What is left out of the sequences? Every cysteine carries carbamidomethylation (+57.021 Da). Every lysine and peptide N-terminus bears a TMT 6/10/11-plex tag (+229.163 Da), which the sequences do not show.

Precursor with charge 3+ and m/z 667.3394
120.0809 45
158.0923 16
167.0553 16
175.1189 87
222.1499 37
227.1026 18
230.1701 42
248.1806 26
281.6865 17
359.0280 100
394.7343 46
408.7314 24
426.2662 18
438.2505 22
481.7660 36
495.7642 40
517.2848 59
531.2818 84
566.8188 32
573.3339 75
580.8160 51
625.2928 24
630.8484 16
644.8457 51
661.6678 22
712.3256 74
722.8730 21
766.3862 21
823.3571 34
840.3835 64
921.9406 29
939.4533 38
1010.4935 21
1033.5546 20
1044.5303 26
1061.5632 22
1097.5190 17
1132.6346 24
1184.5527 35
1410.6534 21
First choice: GRFPESSAVQSSSFER
Est. probability: 0.99
Competing matches: nothing close
PTMs: only the fixed ones | Precursor mass error: +0.1 ppm | Explained intensity: 70% | Backbone bonds with an ion: 10 of 15 | Protein: SAFB-like transcription modulator (SLTM, Q9NWH9) | Observed mass: 1998.996 Da | Order not shown by the fragments: G1-R2, P4-E5, S12-E15
Labelled peaks: 120.0809 = immonium F, 158.0923 = y1-17, 175.1189 = y1, 222.1499 = b2^2+, 227.1026 = int(PE), 230.1701 = tag ion, 408.7314 = b5^2+, 426.2662 = b2-17, 495.7642 = b7^2+, 531.2818 = b8^2+, 573.3339 = b3-17, 580.8160 = b9^2+, 625.2928 = y5, 644.8457 = b10^2+, 661.6678 = precursor-17^3+, 712.3256 = y6, 722.8730 = b12-18^2+, 766.3862 = b13-18^2+, 823.3571 = y7-17, 840.3835 = y7, 939.4533 = y8, 1010.4935 = y9, 1044.5303 = b8-17, 1061.5632 = b8, 1097.5190 = y10, 1184.5527 = y11, 1410.6534 = y13

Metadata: Species of origin: Homo sapiens. Sample details: material: lung tissue; clinical group: never-smoker lung adenocarcinoma without EGFR or ALK alteration; extract: tryptic peptides, high-pH reversed-phase fraction, global proteome; fraction: 7. Enzyme: trypsin. Acquisition: HCD on Q Exactive.